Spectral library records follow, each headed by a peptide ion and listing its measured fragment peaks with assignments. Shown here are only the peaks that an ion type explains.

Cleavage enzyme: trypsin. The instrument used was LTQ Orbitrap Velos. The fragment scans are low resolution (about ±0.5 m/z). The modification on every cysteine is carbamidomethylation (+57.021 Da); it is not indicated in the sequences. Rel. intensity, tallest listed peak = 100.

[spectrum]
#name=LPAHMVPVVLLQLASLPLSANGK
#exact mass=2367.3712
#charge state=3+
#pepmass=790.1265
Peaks
476.21 (5) [y5+]
536.23 (12) [y11++]
649.22 (5) [b6+]
650.10 (14) [b12++]
686.32 (100) [y7+]
687.38 (32) [y7+ isotope]
706.59 (30) [b13++]
742.10 (27) [b14++]
762.51 (4) [y15++]
776.60 (12) [b15-H2O++]
799.46 (18) [y8+]
800.49 (7) [y8+ isotope]
833.18 (46) [b16-H2O++]
842.21 (61) [b16++]
886.46 (25) [y9+]
887.45 (11) [y9+ isotope]
957.51 (20) [y10+]
958.53 (9) [y10+ isotope]
Est. probability: 99%

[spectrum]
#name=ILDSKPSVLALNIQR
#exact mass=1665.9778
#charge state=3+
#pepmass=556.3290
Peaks
227.17 (17) [b2+]
303.33 (20) [y2+]
414.42 (16) [y7++]
416.37 (17) [y3+]
477.45 (25) [b9++]
512.74 (36) [b10++]
530.38 (64) [y4+]
569.51 (26) [b11++]
625.37 (36) [y5-H2O+]
626.45 (38) [b12++]
643.43 (46) [y5+]
644.54 (25) [y5+ isotope]
714.49 (24) [y6+]
721.03 (100) [y13++]
747.09 (34) [b14++]
777.57 (19) [y14++]
840.51 (18) [b8+]
Est. probability: 99%